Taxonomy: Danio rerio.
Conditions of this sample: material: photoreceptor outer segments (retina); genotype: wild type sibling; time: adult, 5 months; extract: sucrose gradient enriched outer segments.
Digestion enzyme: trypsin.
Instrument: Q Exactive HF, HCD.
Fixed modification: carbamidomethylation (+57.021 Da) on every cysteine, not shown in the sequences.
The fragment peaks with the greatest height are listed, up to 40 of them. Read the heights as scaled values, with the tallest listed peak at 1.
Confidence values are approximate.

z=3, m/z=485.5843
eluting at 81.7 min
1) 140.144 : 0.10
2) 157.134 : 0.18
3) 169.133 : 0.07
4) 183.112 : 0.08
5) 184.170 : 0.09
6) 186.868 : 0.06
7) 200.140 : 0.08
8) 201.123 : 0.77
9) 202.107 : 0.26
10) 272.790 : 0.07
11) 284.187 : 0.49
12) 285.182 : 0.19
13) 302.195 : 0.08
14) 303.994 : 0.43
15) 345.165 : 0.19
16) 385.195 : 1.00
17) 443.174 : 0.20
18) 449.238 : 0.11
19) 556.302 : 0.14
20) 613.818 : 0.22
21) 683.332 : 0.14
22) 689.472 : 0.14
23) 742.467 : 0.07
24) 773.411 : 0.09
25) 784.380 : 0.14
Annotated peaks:
683.332: y5
784.380: y6
449.238: y7++
556.302: y9++
613.818: y10++
201.123: a2
Ranking:
#1 DLDTLLTHFSHR	90%
Formula: C64H99N19O20
Calculated mass: 1453.7314 Da
Precursor mass error: -0.2 ppm
Intensity explained: 28%
Cleavages seen: 5 of 11
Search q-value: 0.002
Protein match: Peroxisomal biogenesis factor 5 isoform X1 (pex5, A0AC58HFT8)
Protein positions: 662-673
Organism: Danio rerio
Observed mass: 1453.731 Da